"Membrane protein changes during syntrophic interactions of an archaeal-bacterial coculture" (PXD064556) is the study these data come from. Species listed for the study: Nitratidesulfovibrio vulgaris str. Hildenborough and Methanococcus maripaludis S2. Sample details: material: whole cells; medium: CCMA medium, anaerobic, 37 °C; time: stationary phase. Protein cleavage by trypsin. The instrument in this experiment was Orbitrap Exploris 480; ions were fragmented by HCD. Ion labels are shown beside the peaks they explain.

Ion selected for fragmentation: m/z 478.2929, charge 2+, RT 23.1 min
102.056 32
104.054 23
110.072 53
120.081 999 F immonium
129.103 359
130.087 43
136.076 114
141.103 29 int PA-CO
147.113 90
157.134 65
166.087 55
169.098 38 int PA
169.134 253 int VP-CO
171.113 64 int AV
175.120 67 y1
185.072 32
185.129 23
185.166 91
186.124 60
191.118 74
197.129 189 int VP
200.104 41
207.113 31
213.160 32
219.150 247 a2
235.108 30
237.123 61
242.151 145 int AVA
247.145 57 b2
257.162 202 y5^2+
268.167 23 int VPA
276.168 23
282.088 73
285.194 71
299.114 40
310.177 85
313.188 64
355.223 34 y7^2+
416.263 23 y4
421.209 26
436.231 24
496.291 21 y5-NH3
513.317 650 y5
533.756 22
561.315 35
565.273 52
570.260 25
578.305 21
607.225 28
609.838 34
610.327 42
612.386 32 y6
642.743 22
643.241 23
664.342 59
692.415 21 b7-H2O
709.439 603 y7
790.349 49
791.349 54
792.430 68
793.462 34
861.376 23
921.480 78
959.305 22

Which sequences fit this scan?
#1 FVPVPAVAR (prob. 99%)

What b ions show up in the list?
b2.

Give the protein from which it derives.
Indolepyruvate oxidoreductase subunit IorA (DVU_1951, Q72AP1, Nitratidesulfovibrio vulgaris), residues 204 to 212.